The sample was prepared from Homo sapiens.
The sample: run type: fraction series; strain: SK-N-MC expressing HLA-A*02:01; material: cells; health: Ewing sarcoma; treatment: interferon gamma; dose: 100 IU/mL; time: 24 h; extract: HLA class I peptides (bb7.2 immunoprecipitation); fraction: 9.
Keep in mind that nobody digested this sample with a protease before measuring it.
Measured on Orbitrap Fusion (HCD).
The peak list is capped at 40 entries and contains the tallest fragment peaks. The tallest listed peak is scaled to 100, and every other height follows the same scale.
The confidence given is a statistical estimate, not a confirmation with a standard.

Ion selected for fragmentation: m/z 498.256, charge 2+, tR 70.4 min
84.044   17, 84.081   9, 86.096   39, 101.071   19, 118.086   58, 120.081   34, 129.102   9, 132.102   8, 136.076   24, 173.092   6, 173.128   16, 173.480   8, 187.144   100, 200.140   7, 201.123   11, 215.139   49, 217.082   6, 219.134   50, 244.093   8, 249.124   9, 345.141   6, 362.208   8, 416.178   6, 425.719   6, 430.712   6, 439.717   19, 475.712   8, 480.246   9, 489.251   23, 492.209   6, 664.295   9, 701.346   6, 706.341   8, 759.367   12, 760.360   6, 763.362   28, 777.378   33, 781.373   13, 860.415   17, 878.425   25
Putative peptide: TLFTDQATV (0.99)
Molecular formula: C44H70N10O16
Theoretical neutral mass: 994.4971 Da
Protein: 1-acyl-sn-glycerol-3-phosphate acyltransferase gamma (AGPAT3, Q9NRZ7)
Position in protein: 74-82
Taxon: Homo sapiens
Identified fragments: {"187.144": "a2", "118.086": "y1", "219.134": "y2", "215.139": "b2", "86.096": "immonium L/I", "120.081": "immonium F", "777.378": "b7", "763.362": "y7-H2O", "878.425": "b8", "489.251": "prec-H2O^2", "101.071": "immonium Q", "84.044": "immonium Q-NH3", "860.415": "b8-H2O", "781.373": "y7", "759.367": "b7-H2O", "201.123": "y2-H2O", "249.124": "FT internal", "362.208": "b3", "244.093": "DQ internal", "706.341": "b6", "492.209": "FTDQ internal", "217.082": "TD internal", "345.141": "TDQ internal", "416.178": "TDQA internal", "173.092": "AT internal"}